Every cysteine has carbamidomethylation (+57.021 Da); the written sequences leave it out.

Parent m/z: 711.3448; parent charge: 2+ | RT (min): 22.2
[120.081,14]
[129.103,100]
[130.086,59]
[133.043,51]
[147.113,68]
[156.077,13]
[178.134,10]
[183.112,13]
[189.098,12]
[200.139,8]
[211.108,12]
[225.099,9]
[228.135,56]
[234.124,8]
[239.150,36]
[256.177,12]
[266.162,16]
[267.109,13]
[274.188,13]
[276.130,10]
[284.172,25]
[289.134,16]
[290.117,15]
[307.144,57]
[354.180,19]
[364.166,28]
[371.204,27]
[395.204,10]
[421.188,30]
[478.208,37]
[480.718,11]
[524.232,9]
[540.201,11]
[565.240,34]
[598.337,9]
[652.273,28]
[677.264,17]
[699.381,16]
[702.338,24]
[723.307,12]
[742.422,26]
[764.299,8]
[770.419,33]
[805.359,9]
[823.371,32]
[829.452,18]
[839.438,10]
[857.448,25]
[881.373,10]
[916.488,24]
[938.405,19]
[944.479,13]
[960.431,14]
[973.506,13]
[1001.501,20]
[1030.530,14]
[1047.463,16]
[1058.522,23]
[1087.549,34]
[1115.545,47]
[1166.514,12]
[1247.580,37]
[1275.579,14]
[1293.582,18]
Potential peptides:
1. VRDLGGTASSGGGCK (99%)
PTMs: only the fixed ones
Formula: C55H96N20O22S
Precursor error: +1.5 ppm
Intensity explained: 77%
Taxon: Treponema denticola
Observed mass: 1420.675 Da
Order not fixed by the main ion series: V1-R2
Annotation: {"y1-H2O": 129.103, "y1-NH3": 130.086, "imm C(cam)": 133.043, "y1": 147.113, "LGG internal": 228.135, "b2-NH3": 239.150, "b2": 256.177, "y2-H2O": 289.134, "y2-NH3": 290.117, "y2": 307.144, "b3-NH3": 354.180, "y3": 364.166, "b3": 371.204, "y4": 421.188, "y5": 478.208, "y6": 565.240, "b6": 598.337, "y7": 652.273, "b7": 699.381, "precursor-H2O++": 702.338, "y8": 723.307, "a8": 742.422, "b8": 770.419, "a9": 829.452, "b9-H2O": 839.438, "b9": 857.448, "y10": 881.373, "a10": 916.488, "y11": 938.405, "b10": 944.479, "a11": 973.506, "b11": 1001.501, "a12": 1030.530, "b12": 1058.522, "a13": 1087.549, "b13": 1115.545, "y13": 1166.514, "a14": 1247.580, "b14": 1275.579}

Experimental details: Sample origin: Treponema denticola ATCC 35405. Sample conditions: strain: ATCC 35405. Proteins were proteolysed with trypsin. Mass spectrometer Q Exactive, fragmentation HCD.